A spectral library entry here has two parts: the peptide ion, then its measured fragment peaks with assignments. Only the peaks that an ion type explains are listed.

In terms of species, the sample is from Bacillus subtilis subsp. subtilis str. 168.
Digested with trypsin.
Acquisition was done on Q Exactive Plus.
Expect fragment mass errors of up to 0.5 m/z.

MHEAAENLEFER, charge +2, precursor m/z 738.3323
252.1 79 b2-NH3
269.1 633 b2
380.2 103 b3-H2O
398.2 319 b3
451.3 178 y3
469.3 75 b4
580.5 89 y4
669.3 175 b6
673.1 759 y11 2+
693.6 156 y5
807.5 276 y6
936.5 509 y7
937.6 166 y7 13C
990.5 337 y8-NH3
1007.6 428 y8
1008.7 205 y8 13C
1025.6 101 b9
1078.6 794 y9
1079.7 334 y9 13C
1172.6 109 b10
1189.6 190 y10-H2O
1207.6 999 y10
1208.7 510 y10 13C
1301.6 116 b11
1344.8 66 y11
Probability correct: 99%

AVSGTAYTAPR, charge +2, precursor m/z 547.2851
171.0 79 b2
175.2 38 y1
240.2 49 b3-H2O
272.2 338 y2
343.2 643 y3
398.2 152 b5-H2O
416.2 99 b5
444.4 593 y4
462.2 656 y9 2+
469.2 387 b6-H2O
487.2 310 b6
607.4 896 y5
608.5 109 y5 13C
632.2 171 b7-H2O
650.4 102 b7
678.4 472 y6
679.5 69 y6 13C
733.3 234 b8-H2O
751.3 260 b8
779.5 343 y7
822.3 231 b9
836.6 265 y8
923.5 999 y9
924.5 246 y9 13C
Probability correct: 99%

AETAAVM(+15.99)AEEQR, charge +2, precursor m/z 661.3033
201.0 30 b2
284.1 62 b3-H2O
303.3 188 y2
355.2 89 b4-H2O
373.2 62 b4
426.3 217 b5-H2O
432.3 489 y3
439.9 39 y7 2+
444.2 208 b5
511.0 53 y9 2+
525.2 146 b6-H2O
543.4 316 b6
552.5 318 y10-H2O 2+
561.4 841 y4 or y10 2+
632.4 360 y5
633.4 109 y5 13C
672.2 118 b7-H2O
690.3 90 b7
691.2 42 b7 13C
743.3 99 b8-H2O
761.4 257 b8
762.2 45 b8 13C
779.3 999 y6
780.4 144 y6 13C
861.5 53 y7-NH3
872.4 285 b9-H2O
878.5 811 y7
879.5 200 y7 13C
949.5 540 y8
950.6 92 y8 13C
1019.4 174 b10
1020.4 286 y9
1121.5 38 y10
1129.5 42 b11-H2O
1147.4 112 b11
Probability correct: 99%

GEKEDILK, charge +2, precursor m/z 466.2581
147.1 211 y1
159.1 79 a2
187.0 78 b2
242.3 43 y2-H2O
260.1 115 y2
297.2 54 b3-H2O
355.3 49 y3-H2O
356.2 52 y3-NH3
373.3 999 y3
426.2 113 b4-H2O
428.8 210 y7-H2O 2+
488.2 159 y4
489.3 27 y4 13C
559.2 428 b5
560.3 168 b5 13C
599.3 217 y5-H2O
600.4 84 y5-H2O 13C
617.4 659 y5
618.5 148 y5 13C
672.3 245 b6
673.4 93 b6 13C
745.5 509 y6
746.5 143 y6 13C
767.4 142 b7-H2O
785.4 418 b7
786.3 179 b7 13C
Probability correct: 99%